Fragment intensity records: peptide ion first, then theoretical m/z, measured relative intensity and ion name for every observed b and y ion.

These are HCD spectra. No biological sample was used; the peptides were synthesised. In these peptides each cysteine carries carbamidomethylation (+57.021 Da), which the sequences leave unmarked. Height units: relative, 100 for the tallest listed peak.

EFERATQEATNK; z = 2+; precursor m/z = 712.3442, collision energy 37
147.11	48	y1
261.16	81	y2
277.12	10	b2
362.20	37	y3
406.16	2	b3
431.71	7	b7++
433.24	23	y4
496.23	12	b8++
509.77	4	y9++
531.75	1	b9++
562.26	24	b4
574.29	2	y10++
582.27	3	b10++
633.30	10	b5
647.82	6	y11++
690.34	10	y6
734.35	22	b6
791.39	4	y7
862.41	50	b7
991.45	100	b8
1062.49	45	b9
1147.57	3	y10
1163.53	24	b10
1277.58	19	b11
1294.64	3	y11

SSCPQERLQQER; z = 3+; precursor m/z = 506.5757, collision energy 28
175.07	4	b2
175.12	1	y1
335.10	2	b3
415.24	2	y6++
432.22	1	y3
479.76	3	y7++
543.79	4	y8++
560.28	1	y4
592.31	100	y9++
672.33	33	y10++
715.84	5	y11++

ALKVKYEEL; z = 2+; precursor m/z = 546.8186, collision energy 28
132.10	24	y1
185.13	28	b2
261.14	9	y2
313.22	8	b3
390.19	2	y3
412.29	26	b4
416.75	7	b7++
454.76	100	y7++
481.27	41	b8++
511.30	28	y8++
540.39	7	b5
553.25	9	y4
681.35	35	y5
703.45	8	b6
780.41	80	y6
832.49	21	b7
908.51	87	y7
961.54	24	b8
1021.59	3	y8

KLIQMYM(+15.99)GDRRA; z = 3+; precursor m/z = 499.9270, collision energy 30
201.63	15	y3++
242.19	9	b2
355.27	4	b3
402.26	13	y3
442.71	4	y7++
508.23	10	y8++
572.26	37	y9++
628.80	100	y10++
685.34	82	y11++
1096.52	2	b9

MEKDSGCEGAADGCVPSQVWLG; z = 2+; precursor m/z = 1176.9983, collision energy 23
375.20	29	y3
474.27	3	y4
504.21	4	b4
591.24	4	b5
786.41	100	y7
808.30	8	b7
876.34	5	b17++
885.48	13	y8
937.34	17	b8
940.37	9	b18++
989.90	53	b19++
994.36	4	b9
1046.96	5	y20++
1065.40	20	b10
1082.94	36	b20++
1102.54	10	y10
1136.43	17	b11
1139.48	37	b21++
1251.46	25	b12
1288.60	6	y12
1308.48	9	b13
1416.66	4	y14
1468.51	12	b14
1545.70	4	y15
1567.58	76	b15
1751.67	5	b17
1879.73	4	b18
1978.79	10	b19

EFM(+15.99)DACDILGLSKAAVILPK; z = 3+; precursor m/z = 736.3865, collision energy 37
147.11	15	y1
244.17	100	y2
277.12	4	b2
356.24	1	y7++
357.25	15	y3
420.29	2	y8++
424.15	3	b3
463.81	1	y9++
470.33	5	y4
520.35	1	y10++
548.86	4	y11++
569.40	2	y5
605.40	4	y12++
640.44	4	y6
661.94	2	y13++
711.48	8	y7
719.46	2	y14++
799.47	3	y15++
834.99	1	y16++
839.57	3	y8
892.50	2	y17++
926.60	8	y9
1039.69	2	y10
1096.71	10	y11
1209.79	6	y12
1437.90	1	y14